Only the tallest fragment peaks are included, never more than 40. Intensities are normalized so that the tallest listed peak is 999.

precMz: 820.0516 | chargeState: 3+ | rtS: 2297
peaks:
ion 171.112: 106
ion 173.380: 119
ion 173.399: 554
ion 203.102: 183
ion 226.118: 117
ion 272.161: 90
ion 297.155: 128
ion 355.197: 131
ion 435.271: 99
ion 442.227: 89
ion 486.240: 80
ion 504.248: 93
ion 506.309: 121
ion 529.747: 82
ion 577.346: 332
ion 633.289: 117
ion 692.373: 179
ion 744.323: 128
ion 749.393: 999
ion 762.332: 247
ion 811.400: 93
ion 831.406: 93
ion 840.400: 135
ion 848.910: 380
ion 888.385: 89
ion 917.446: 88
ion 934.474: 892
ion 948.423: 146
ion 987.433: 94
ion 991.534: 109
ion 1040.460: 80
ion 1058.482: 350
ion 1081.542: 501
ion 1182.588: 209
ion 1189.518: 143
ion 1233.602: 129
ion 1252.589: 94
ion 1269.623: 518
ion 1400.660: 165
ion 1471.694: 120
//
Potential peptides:
  AVTTMEEPQAMSTFNAGDAAFLR - 0.99
Molecular formula: C105H164N28O36S2
Calculated mass: 2457.1304 Da
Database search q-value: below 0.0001
From protein: Putative ABC transporter-binding protein (FEAC_27220, A0A0D8FQH5)
Protein positions: 265-287
Peptide ends: one end was not made by the enzyme
Order not fixed by the main ion series: A1-V2, T4-M5, P8-Q9, N15-A16, F21-R23
Labelled peaks: {"y_3": 435.27, "y_4": 506.31, "y_5": 577.35, "y_6": 692.37, "y_7": 749.39, "y_9": 934.47, "y_10": 1081.54, "y_11": 1182.59, "y_12": 1269.62, "y_13": 1400.66, "y_14": 1471.69, "y_16++": 848.91, "b_2": 171.11, "b_3": 272.16, "b_5": 504.25, "b_6": 633.29, "b_7": 762.33, "b_9": 987.43, "b_10": 1058.48, "b_11": 1189.52, "y_9-NH3": 917.45, "y_12-NH3": 1252.59, "y_16-NH3++": 840.40, "b_4-H2O": 355.20, "b_5-H2O": 486.24, "b_7-H2O": 744.32, "b_10-H2O": 1040.46, "TT internal": 203.10, "PQ internal": 226.12, "PQA internal": 297.16}

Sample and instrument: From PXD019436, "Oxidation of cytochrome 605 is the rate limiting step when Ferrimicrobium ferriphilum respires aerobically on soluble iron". Source species: Ferrimicrobium acidiphilum DSM 19497. Recorded for this sample: run type: fraction series; strain: DSM 19497; material: cells; fraction: basic reverse phase fraction 10. The proteins had been digested by trypsin. Spectra were recorded on Orbitrap Fusion using HCD fragmentation.